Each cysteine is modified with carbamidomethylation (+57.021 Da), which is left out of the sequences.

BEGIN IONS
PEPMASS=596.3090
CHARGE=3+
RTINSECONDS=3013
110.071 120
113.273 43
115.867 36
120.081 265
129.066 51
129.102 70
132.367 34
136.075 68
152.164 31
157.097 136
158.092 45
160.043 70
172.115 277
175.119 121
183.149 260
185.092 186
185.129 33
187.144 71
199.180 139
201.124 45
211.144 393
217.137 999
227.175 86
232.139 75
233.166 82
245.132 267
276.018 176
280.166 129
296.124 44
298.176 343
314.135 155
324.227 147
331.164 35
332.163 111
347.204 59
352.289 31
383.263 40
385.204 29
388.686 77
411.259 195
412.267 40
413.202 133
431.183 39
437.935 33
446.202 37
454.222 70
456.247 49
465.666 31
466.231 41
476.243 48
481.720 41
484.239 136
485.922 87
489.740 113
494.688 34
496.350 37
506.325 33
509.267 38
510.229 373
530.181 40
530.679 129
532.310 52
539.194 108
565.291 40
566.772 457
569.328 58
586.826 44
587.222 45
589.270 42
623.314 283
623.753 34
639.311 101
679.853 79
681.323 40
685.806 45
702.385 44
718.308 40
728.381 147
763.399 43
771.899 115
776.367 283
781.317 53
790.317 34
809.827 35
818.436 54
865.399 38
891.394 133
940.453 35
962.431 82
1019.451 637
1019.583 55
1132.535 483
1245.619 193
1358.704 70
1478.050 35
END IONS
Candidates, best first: {"MLSPLILGADHYETAR": "99%"}
Modifications: none
Monoisotopic mass: 1785.9084 Da
Measured neutral mass: 1785.905 Da
Residues whose order the peaks leave open: M1-L2, T14-A15
Peak annotations: 217.14 [a2+], 1019.45 [y9+], 1132.54 [y10+], 566.77 [y10++], 211.14 [int PL], 510.23 [y9++], 298.18 [int LSP], 776.37 [y6+], 623.31 [y11++], 245.13 [b2+], 183.15 [int PL-CO], 411.26 [int LSPL], 1245.62 [y11+], 185.09 [int SP], 728.38 [y13++], 324.23 [int PLI], 199.18 [int LI-CO], 157.10 [int SP-CO], 891.39 [y7+], 280.17 [int LSP-H2O], 175.12 [y1+], 110.07 [imm. H], 771.90 [y14++], 332.16 [b3+], 639.31 [y5+], 485.92 [y13+++], 227.18 [int LI], 962.43 [y8+], 679.85 [y12++], 388.69 [y6++], 1358.70 [y12+], 136.08 [imm. Y], 347.20 [y3+], 129.07 [int GA], 476.24 [y4+], 158.09 [y1-NH3+], 201.12 [int LS], 481.72 [y8++], 446.20 [y7++]

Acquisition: Alkaline extraction (pH 12.5), acid precipitation (pH 4.5), resolubilization at pH 7.2, 3 kDa ultrafiltration; DTT/IAA, S-trap trypsin digestion; nanoLC C18 100-min gradient, Orbitrap Exploris 480 DDA. Protease used: trypsin. Tandem mass spectra were obtained on Orbitrap Exploris 480 by means of HCD fragmentation.